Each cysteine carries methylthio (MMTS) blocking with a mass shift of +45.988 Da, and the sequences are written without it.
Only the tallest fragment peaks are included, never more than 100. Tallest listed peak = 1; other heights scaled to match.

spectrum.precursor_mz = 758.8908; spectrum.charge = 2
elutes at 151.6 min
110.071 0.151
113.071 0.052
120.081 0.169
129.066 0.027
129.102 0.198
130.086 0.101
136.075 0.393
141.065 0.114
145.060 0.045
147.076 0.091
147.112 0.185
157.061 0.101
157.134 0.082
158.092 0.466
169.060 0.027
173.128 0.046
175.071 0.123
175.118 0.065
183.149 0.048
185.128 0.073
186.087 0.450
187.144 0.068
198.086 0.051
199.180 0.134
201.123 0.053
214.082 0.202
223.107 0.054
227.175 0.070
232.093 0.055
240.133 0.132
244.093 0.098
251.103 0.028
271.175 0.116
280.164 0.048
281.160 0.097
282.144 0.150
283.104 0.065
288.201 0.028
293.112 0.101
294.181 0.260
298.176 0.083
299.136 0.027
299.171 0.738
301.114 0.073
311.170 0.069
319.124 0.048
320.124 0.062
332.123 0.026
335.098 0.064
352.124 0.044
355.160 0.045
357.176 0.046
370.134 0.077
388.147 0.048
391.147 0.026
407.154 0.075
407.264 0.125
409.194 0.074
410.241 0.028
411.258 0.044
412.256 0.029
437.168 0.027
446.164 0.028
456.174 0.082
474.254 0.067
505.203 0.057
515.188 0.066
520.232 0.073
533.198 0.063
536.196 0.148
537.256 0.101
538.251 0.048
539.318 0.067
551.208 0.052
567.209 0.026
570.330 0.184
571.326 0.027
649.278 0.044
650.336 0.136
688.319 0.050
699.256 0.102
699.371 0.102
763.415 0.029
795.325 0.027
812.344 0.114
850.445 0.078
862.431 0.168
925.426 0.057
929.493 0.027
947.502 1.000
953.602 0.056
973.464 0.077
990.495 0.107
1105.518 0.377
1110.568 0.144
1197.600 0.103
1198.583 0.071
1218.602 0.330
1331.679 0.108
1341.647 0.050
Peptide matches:
1) NALLDQYEYIFK	0.99
Molecular formula: C72H105N15O21
Monoisotopic mass: 1515.7609 Da
Share of listed intensity explained: 53%
Bonds covered: 10 of 11
Protein match: ATP-dependent clpX-like chaperone, mitochondrial (MCX1, P38323)
Position in protein: 386-397
Order taken from the database: N1-A2
Identified fragments: 147.112: y1 | 294.181: y2 | 407.264: y3 | 570.330: y4 | 699.371: y5 | 862.431: y6 | 990.495: y7 | 1105.518: y8 | 1218.602: y9 | 1331.679: y10 | 186.087: b2 | 299.171: b3 | 412.256: b4 | 129.102: y1-H2O | 130.086: y1-NH3 | 973.464: y7-NH3 | 169.060: b2-NH3 | 281.160: b3-H2O | 282.144: b3-NH3 | 158.092: a2 | 271.175: a3 | 157.134: AL-CO internal | 185.128: AL internal | 199.180: LL-CO internal | 227.175: LL internal | 244.093: DQ internal | 293.112: YE internal | 357.176: LDQ internal | 407.154: DQY internal | 456.174: YEY internal | 536.196: DQYE internal | 120.081: imm. F | 136.075: imm. Y

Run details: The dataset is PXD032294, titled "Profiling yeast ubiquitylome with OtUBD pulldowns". The analysed material came from Saccharomyces cerevisiae. The sample: material: whole cell lysate, affinity pulldown eluate; medium: YPD; time: mid-exponential phase. Proteolysis was carried out with trypsin. Note that the instrument was Q Exactive.